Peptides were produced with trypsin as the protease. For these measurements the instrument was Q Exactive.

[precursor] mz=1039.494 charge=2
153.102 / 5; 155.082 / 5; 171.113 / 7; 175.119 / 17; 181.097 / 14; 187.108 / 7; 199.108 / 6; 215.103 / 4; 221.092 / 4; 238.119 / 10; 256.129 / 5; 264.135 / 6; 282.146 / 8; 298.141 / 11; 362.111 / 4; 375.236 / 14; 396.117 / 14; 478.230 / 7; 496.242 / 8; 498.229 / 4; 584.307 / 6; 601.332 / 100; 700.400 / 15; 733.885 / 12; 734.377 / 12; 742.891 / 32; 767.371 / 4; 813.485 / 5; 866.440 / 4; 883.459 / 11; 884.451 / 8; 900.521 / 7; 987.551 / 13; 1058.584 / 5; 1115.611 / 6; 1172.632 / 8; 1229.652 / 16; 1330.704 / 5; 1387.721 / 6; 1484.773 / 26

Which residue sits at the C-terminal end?
Arginine, i.e. R.

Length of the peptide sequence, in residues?
Its length is 21 residues.

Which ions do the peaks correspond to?
175.12 is y1 +R, 375.24 is y3 +SI, 601.33 is y5 +PE, 700.40 is y6 +V, 813.49 is y7 +L, 900.52 is y8 +S, 987.55 is y9 +S, 1058.58 is y10 +A, 1115.61 is y11 +G, 1172.63 is y12 +G, 1229.65 is y13 +G, 1330.70 is y14 +T, 1387.72 is y15 +G, 1484.77 is y16 +P, 742.89 is y16++, 215.10 is b2 +DV, 396.12 is b3 +T(+79.97), 584.31 is y5-NH3, 733.89 is y16-H2O++, 734.38 is y16-NH3++, 883.46 is y19-H3PO4++, 298.14 is b3-H3PO4, 496.24 is b5-H3PO4, 187.11 is a2, 155.08 is int(PG), 171.11 is int(PT-CO), 181.10 is int(PT-H2O), 199.11 is int(PT), 238.12 is int(TPG-H2O), 256.13 is int(TPG)

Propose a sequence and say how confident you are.
* DVT(+79.97)PTPGTGGGASSLVPESIR (0.95)

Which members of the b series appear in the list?
b2 and b3.